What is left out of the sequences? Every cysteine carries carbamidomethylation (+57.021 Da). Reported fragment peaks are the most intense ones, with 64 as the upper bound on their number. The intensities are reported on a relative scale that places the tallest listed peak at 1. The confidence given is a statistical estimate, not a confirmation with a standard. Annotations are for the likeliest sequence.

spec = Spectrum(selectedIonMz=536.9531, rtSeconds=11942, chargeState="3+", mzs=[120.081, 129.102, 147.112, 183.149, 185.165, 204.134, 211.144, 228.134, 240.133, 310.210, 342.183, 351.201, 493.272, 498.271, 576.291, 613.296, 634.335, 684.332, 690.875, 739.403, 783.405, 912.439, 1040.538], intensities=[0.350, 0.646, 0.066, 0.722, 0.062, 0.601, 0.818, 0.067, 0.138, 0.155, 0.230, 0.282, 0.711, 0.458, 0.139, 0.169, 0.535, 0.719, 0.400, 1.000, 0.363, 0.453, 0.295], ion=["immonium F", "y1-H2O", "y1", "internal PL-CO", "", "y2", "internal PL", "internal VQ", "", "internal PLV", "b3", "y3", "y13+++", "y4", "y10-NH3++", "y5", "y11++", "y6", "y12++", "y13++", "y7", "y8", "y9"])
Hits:
* MPLVQKEVADFFGK (confident, 99%)
Calculated monoisotopic mass: 1607.8382 Da; Precursor mass error: -0.4 ppm; Matched intensity: 98%; Protein's organism: Pseudomonas putida; Measured neutral mass: 1607.837 Da; Residues whose order the peaks leave open: V4-Q5

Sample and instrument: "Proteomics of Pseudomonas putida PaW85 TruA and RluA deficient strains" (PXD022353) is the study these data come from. The sample originates from Pseudomonas putida KT2440. Proteins were subjected to digestion with trypsin. MS used: LTQ Orbitrap XL.